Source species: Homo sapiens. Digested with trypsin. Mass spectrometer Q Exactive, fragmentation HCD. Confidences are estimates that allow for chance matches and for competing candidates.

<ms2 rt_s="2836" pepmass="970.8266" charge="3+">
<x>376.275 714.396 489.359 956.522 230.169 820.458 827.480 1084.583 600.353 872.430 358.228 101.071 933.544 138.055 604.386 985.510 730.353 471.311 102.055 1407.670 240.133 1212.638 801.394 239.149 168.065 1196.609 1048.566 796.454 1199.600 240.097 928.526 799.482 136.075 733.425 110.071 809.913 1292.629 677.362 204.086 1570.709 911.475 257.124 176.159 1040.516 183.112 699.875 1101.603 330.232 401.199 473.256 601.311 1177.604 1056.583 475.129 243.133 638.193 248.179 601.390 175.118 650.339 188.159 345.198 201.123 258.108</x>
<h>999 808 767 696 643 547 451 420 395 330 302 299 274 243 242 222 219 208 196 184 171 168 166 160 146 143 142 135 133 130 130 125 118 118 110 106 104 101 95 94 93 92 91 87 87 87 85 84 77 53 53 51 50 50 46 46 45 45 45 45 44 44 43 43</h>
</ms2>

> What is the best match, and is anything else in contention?
  QLENLEQQK[TMT6plex]YDDEDISEDIK[TMT6plex] | 95%

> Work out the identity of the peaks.
101.07  a1
102.06  immonium E
136.08  immonium Y
230.17  tag ion
376.28  y1
475.13  internal DDED
489.36  y2
604.39  y3
733.43  y4
801.39  b11-17^2
809.91  b11^2
820.46  y5
933.54  y6
1048.57  y7
1177.60  y8
1292.63  y9
1407.67  y10
1570.71  y11

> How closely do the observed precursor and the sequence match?
Taking 970.8255 as the calculated m/z, the error equals +1.1 ppm.

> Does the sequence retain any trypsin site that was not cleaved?
No cut occurred after K9, so the count is 1.

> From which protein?
V-type proton ATPase subunit H (ATP6V1H, Q9UI12), residues 317 to 336.